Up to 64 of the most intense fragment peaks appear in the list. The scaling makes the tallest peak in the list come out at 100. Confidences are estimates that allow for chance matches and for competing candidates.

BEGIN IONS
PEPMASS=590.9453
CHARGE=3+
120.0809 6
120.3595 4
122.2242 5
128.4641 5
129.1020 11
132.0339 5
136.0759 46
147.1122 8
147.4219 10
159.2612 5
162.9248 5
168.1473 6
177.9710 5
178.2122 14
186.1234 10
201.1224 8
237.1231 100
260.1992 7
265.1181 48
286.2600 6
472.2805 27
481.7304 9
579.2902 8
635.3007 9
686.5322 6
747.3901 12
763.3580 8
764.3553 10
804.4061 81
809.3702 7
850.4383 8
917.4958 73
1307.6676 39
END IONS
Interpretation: NVEHVTEPTEIDMEK
Posterior probability: 0.90
Chemical formula: C74H119N19O29S
Intensity explained: 12%
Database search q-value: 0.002
Protein's organism: Trichoplusia ni
Annotated peaks:
- y1, 147.1122
- y5, 635.3007
- y6, 764.3553
- y8(2+), 481.7304
- b5, 579.2902
- b7, 809.3702
- y1-18, 129.1020
- a2, 186.1234

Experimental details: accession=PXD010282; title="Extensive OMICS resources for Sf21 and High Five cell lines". Species in the dataset: Spodoptera frugiperda and Trichoplusia ni. Experimental condition: strain: High Five; material: cells; extract: tryptic peptides, high pH reversed-phase prefractionated; method: MaxQuant Andromeda peak list, HCD FTMS. Enzyme: trypsin. Fragment m/z values are singly charged equivalents where a charge could be assigned, and as recorded otherwise.